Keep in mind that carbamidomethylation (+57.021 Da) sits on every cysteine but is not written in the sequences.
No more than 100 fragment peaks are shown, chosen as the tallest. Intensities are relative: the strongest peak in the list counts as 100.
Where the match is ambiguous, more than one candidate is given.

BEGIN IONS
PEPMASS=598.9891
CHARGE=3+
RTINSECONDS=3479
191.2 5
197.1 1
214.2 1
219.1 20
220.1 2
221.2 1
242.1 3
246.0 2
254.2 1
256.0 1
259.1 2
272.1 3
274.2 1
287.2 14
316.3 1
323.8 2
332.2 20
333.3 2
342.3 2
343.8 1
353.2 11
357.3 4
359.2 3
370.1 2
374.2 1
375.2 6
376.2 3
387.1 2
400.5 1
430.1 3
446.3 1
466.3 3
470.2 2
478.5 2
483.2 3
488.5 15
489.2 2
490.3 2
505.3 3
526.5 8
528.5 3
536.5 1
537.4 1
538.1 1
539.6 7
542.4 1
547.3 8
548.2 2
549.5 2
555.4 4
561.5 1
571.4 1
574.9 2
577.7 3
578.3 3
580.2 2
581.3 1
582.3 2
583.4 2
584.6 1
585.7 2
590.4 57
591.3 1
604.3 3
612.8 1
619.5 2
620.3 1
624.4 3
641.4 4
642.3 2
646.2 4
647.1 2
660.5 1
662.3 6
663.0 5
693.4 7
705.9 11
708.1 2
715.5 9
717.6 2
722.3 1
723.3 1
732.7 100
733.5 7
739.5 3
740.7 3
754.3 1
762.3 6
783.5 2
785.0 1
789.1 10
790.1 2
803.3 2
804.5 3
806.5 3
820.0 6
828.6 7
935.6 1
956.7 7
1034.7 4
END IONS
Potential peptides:
- FAIPLVGGHVGGAN(+0.98)ELSR | highly likely
Modifications: deamidation on N14
Molecular formula: C80H127N23O24
Theoretical neutral mass: 1793.9424 Da
Precursor error: +1.7 ppm
Bonds covered: 5 of 17
Neutral mass: 1793.945 Da
Order not shown by the fragments: F1-A2, P4-V6, G7-V10, G11-E15, L16-R18
Identified fragments: 191.2 a2; 219.1 b2; 332.2 b3; 375.2 y3; 526.5 y16^3+; 641.4 b6; 642.3 b6 isotope; 732.7 y15^2+; 789.1 y16^2+; 804.5 y8

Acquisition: The biological material was derived from Cutibacterium granulosum DSM 20700. Protease for the digest: trypsin. Instrument = Orbitrap Fusion Lumos; fragmentation = CID. Expect fragment mass errors of up to 0.5 m/z.